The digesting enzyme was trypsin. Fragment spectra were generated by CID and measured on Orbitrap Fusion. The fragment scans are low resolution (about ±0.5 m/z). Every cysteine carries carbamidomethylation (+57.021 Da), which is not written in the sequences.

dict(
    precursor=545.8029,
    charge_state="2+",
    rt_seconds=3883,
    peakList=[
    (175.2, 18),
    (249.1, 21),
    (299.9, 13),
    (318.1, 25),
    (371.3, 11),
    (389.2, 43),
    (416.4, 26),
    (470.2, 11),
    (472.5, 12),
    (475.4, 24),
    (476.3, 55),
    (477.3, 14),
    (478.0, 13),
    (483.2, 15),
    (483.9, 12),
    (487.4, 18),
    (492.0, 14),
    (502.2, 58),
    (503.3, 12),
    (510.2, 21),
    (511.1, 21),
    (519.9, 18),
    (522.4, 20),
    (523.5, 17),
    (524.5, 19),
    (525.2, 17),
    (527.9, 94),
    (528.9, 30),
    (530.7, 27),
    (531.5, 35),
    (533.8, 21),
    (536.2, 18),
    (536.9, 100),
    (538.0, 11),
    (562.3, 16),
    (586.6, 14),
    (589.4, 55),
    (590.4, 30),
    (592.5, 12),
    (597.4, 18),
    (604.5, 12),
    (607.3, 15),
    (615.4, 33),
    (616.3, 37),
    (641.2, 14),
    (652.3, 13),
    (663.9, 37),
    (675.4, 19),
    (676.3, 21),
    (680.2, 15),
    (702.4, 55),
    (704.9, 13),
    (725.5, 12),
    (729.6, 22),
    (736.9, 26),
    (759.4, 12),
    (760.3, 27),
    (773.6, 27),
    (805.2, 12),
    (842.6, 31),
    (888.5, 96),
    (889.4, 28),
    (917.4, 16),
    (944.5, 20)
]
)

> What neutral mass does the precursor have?
With 1.00728 as the proton mass, (m/z − 1.00728) × 2 = 1089.591 Da.

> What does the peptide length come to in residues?
Peptide length = 10 residues.

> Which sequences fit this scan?
* AMDALLSELK (prob. 0.99)

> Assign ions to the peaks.
175.2 -> a2, 318.1 -> b3, 371.3 -> b4-18 or y3-18, 389.2 -> b4 or y3, 476.3 -> y4, 477.3 -> y4 iso1, 502.2 -> b5, 503.3 -> b5 iso1, 536.9 -> p-18^2, 589.4 -> y5, 597.4 -> b6-18, 615.4 -> b6, 702.4 -> y6 or b7, 773.6 -> y7, 888.5 -> y8, 889.4 -> y8 iso1, 944.5 -> b9